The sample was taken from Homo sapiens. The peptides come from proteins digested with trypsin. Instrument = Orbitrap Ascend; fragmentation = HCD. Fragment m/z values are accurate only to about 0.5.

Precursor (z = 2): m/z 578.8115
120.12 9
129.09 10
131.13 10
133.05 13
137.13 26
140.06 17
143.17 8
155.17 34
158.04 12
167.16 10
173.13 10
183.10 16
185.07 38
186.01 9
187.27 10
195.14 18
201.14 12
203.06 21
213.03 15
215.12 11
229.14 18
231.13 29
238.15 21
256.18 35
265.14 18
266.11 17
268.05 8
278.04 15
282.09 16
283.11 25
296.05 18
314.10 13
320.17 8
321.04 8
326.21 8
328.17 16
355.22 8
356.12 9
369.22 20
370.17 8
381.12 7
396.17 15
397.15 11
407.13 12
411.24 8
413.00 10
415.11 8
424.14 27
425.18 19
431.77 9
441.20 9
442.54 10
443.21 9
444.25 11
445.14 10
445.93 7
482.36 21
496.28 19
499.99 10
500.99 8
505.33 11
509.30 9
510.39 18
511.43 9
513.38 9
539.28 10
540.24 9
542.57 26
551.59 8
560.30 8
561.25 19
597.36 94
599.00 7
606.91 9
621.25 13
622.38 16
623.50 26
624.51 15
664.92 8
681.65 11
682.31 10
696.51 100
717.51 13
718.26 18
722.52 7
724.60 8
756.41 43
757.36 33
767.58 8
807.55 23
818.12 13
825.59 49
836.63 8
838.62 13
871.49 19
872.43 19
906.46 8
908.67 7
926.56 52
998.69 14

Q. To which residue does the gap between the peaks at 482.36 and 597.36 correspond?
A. The difference is 115.00, which corresponds to aspartate (D), residue mass 115.03.

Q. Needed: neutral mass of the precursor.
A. Computed: 1155.608 Da. Method: (m/z − 1.00728) × 2.

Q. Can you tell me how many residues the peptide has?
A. Number of residues: 10.

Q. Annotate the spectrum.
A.
137.13 y1-H2O
155.17 y1
203.06 a2
213.03 b2-H2O
231.13 b2
238.15 y2-H2O
256.18 y2
314.10 b3-H2O
369.22 y3
443.21 b4-H2O
482.36 y4
560.30 b5
597.36 y5
696.51 y6
825.59 y7
908.67 y8-H2O
926.56 y8

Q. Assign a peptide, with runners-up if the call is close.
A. ETTEVDLLTK[Label:13C(6)15N(2)]
Probability: 0.99

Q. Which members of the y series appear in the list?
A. y1, y2, y3, y4, y5, y6, y7 and y8.

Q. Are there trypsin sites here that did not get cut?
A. None were missed.

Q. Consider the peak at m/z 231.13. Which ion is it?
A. The m/z 231.13 peak is b2, meaning the first 2 residues (ET), charge 1+.